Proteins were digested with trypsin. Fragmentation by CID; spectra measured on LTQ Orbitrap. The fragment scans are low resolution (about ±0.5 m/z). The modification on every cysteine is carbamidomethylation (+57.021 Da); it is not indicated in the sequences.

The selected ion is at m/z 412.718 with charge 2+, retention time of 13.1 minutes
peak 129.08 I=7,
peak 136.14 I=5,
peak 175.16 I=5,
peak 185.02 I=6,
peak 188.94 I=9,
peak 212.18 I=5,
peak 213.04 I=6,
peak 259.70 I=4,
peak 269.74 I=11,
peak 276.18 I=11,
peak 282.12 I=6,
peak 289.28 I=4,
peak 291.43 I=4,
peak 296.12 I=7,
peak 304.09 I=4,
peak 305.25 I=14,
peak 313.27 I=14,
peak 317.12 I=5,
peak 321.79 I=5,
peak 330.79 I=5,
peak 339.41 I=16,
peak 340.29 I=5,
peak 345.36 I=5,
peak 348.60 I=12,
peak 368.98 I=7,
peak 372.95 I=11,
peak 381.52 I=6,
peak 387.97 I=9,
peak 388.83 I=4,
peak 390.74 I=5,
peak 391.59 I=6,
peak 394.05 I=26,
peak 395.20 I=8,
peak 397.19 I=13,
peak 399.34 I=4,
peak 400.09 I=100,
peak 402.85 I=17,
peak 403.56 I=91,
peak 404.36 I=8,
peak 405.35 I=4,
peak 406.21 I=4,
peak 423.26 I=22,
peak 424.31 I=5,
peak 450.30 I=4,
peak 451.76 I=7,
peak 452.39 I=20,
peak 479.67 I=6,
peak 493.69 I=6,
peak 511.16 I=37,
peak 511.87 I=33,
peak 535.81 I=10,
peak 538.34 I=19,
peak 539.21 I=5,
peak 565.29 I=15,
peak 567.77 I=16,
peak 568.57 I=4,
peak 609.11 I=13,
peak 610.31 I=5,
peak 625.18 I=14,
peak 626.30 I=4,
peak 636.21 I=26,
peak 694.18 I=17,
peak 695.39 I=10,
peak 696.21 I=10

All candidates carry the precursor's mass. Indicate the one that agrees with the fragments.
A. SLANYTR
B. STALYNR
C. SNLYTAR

The peptide is STALYNR (B).

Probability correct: 98%
Fragment ions:
* 175.16 = y1
* 188.94 = b2
* 372.95 = b4
* 403.56 = p-H2O^2+
* 565.29 = y4
* 636.21 = y5